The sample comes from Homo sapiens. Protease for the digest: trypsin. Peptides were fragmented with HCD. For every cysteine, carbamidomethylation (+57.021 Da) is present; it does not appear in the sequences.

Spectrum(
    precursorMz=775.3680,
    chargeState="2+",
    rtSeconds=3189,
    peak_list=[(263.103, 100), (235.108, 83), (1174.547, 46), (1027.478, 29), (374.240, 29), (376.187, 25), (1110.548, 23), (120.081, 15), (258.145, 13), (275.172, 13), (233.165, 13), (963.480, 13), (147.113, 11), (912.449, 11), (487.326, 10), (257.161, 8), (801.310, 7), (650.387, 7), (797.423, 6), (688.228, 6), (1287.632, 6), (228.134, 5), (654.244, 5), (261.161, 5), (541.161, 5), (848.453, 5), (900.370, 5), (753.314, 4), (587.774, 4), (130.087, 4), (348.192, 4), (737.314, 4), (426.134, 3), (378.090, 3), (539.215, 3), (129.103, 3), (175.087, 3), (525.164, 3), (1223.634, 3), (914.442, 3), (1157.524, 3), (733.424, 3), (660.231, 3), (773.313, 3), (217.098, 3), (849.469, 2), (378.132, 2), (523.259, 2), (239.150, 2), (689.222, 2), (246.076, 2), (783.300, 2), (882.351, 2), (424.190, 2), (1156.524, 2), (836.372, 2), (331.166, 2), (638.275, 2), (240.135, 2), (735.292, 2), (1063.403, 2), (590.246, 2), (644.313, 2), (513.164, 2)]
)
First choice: DFIFDDM(+15.99)YIVQK (confident)
Mods: oxidation on M7
Formula: C72H104N14O22S
Precursor mass error: +2.8 ppm
Explained intensity: 89%
Source protein: Probable tubulin polyglutamylase TTLL2 (TTLL2, Q9BWV7)
Residues: 230-241
Organism: Homo sapiens
Precursor neutral mass: 1548.721 Da
Peaks accounted for:
y1 +K 147.113
y2 +Q 275.172
y3 +V 374.240
y4 +I 487.326
y5 +Y 650.387
y6 +M(+15.99) 797.423
y7 +D 912.449
y8 +D 1027.478
y9 +F 1174.547
y9++ 587.774
y10 +I 1287.632
y10++ 644.313
b2 +DF 263.103
b3 +I 376.187
b4 +F 523.259
b6 +DD 753.314
b8 +M(+15.99)Y 1063.403
y1-H2O 129.103
y1-NH3 130.087
y2-H2O 257.161
y2-NH3 258.145
y6-CH4SO 733.424
y7-CH4SO 848.453
y8-CH4SO 963.480
y9-CH4SO 1110.548
y9-NH3 1157.524
y10-CH4SO 1223.634
b6-H2O 735.292
a2 235.108
a3 348.192
int VQ 228.134
int FI-CO 233.165
int FI 261.161
int FDD 378.132
int M(+15.99)YI 424.190
int DM(+15.99)Y 426.134
int FDDM(+15.99) 525.164
int DM(+15.99)YI 539.215
int DDM(+15.99)Y 541.161
F immonium 120.081